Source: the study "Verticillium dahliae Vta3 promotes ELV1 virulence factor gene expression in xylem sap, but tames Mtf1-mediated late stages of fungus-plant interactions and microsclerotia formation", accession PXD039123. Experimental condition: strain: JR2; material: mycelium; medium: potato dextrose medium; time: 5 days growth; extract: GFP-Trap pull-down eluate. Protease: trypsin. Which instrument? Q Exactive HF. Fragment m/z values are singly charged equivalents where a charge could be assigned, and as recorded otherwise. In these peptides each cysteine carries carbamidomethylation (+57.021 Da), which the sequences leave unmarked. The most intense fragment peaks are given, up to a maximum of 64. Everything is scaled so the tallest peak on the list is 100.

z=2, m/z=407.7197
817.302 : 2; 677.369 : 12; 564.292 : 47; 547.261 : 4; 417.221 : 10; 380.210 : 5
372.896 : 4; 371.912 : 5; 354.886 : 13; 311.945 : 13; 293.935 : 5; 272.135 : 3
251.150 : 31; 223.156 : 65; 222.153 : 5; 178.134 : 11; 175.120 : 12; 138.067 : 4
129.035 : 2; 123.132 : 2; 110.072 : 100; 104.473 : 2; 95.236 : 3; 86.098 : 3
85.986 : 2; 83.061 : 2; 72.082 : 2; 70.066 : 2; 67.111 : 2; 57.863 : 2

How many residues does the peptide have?
A total of 7 residues.

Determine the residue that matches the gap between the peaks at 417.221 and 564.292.
Spacing 147.071 -> phenylalanine (F), residue mass 147.068.

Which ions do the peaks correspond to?
m/z 175.120: y1 +R
m/z 417.221: y4 +GAN
m/z 564.292: y5 +F
m/z 677.369: y6 +L
m/z 251.150: b2 +HL
m/z 272.135: y2-NH3
m/z 547.261: y5-NH3
m/z 380.210: b3-H2O
m/z 223.156: a2
m/z 86.098: immonium L/I
m/z 110.072: immonium H

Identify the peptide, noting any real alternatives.
HLFGANR - secure

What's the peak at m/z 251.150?
Ion b2 is the peak at m/z 251.150: the first 2 residues (HL), charge 1+.

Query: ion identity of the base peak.
The ion at m/z 110.072 is immonium H, corresponding to the immonium ion of histidine.

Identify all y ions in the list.
y1, y4, y5 and y6.